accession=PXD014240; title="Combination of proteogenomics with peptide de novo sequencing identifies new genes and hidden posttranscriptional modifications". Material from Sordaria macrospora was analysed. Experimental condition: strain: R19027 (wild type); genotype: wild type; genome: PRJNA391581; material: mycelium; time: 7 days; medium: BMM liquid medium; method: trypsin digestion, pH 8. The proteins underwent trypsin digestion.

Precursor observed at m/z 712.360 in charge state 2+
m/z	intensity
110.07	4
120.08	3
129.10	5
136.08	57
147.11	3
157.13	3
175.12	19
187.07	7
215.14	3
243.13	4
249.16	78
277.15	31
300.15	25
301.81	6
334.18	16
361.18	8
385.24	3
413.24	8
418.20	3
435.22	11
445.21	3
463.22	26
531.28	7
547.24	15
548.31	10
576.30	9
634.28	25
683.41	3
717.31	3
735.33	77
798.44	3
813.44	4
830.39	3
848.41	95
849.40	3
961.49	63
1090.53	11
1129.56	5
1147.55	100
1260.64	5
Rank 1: YLGEIITSGEADR
Chance of being right: 0.99
Next best: none close
Monoisotopic mass: 1422.6991 Da; Intensity explained: 93%; Cleavages seen: 10 of 12; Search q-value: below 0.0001; Source protein: Histone-lysine N-methyltransferase, H3 lysine-9 specific dim-5 (SMACR_07345, A0A8S8ZS32); Position in protein: 191-203; Precursor neutral mass: 1422.705 Da
Interpreted peaks:
110.07	4	none
120.08	3	none
129.10	5	none
136.08	57	imm(Y)
147.11	3	none
157.13	3	none
175.12	19	y1
187.07	7	GE internal
215.14	3	IT internal
243.13	4	EI internal
249.16	78	a2
277.15	31	b2
300.15	25	LGE internal
301.81	6	none
334.18	16	b3
361.18	8	y3
385.24	3	none
413.24	8	LGEI internal
418.20	3	none
435.22	11	a4
445.21	3	b4-H2O
463.22	26	b4
531.28	7	none
547.24	15	y5
548.31	10	a5
576.30	9	b5
634.28	25	y6
683.41	3	none
717.31	3	y7-H2O
735.33	77	y7
798.44	3	none
813.44	4	none
830.39	3	y8-H2O
848.41	95	y8
849.40	3	none
961.49	63	y9
1090.53	11	y10
1129.56	5	none
1147.55	100	y11
1260.64	5	y12